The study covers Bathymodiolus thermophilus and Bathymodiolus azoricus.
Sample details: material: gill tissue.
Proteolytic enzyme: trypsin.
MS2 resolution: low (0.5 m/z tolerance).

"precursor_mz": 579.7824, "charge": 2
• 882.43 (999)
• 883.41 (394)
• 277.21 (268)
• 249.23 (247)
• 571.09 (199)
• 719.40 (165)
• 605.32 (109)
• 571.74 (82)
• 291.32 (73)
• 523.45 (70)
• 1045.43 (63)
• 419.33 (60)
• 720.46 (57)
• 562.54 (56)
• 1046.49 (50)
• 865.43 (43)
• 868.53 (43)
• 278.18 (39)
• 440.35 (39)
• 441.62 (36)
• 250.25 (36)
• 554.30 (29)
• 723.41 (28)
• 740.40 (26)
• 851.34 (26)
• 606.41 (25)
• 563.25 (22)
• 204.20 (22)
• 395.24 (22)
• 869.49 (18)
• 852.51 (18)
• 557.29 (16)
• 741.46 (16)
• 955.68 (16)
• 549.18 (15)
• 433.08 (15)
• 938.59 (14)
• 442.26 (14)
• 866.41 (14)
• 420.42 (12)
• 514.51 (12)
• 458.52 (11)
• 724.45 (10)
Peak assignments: 204.20 (y2) | 291.32 (y3) | 419.33 (y4) | 605.32 (y5) | 719.40 (y6) | 882.43 (y7) | 1045.43 (y8) | 523.45 (y8++) | 277.21 (b2) | 440.35 (b3) | 554.30 (b4) | 740.40 (b5) | 868.53 (b6) | 865.43 (y7-NH3) | 723.41 (b5-NH3) | 851.34 (b6-NH3) | 249.23 (a2) | 571.09 (p-H2O++) | 571.74 (p-NH3++) | 420.42 (y4 iso1) | 606.41 (y5 iso1) | 720.46 (y6 iso1) | 724.45 (b5-NH3 iso1) | 741.46 (b5 iso1) | 852.51 (b6-NH3 iso1) | 866.41 (y7-NH3 iso1) | 869.49 (b6 iso1) | 883.41 (y7 iso1) | 1046.49 (y8 iso1)
Candidate: IYYNWQSGK, confident
Chemical formula: C55H75N13O15; Calculated monoisotopic mass: 1157.5506 Da; Mass error: -0.3 ppm; Intensity explained: 91%; Backbone bonds with an ion: 7 of 8; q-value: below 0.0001; Precursor neutral mass: 1157.550 Da